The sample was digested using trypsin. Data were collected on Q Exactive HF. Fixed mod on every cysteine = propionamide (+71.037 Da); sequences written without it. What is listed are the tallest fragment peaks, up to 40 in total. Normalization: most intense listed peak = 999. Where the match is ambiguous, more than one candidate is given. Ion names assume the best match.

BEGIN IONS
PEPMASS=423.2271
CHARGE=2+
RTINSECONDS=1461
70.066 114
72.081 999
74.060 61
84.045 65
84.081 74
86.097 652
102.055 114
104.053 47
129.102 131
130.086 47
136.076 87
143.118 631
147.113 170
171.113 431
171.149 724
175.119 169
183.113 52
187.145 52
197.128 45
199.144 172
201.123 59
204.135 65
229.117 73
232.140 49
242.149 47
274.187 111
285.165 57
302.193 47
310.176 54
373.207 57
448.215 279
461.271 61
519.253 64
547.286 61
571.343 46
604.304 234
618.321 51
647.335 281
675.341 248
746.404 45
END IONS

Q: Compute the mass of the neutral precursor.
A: From (m/z − 1.00728) × 2 we get 844.440 Da.

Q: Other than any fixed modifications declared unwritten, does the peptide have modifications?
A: Negative.

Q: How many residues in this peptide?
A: 9 residues in total.

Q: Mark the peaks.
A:
* 175.119 = y1
* 448.215 = y4
* 547.286 = y5
* 604.304 = y6
* 675.341 = y7
* 171.113 = b2
* 242.149 = b3
* 143.118 = a2
* 72.081 = imm(V)
* 84.045 = imm(E-H2O)
* 86.097 = imm(L/I)
* 102.055 = imm(E)

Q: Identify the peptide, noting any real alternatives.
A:
1. GLAGVSGER (prob. 99%)

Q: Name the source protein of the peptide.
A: CCA tRNA nucleotidyltransferase 1, mitochondrial (TRNT1, A0A3Q1MPE4), residues 246 to 254.

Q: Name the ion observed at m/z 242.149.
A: That's b3 at m/z 242.149, in other words the first 3 residues (GLA), charge 1+.

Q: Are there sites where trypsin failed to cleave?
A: No.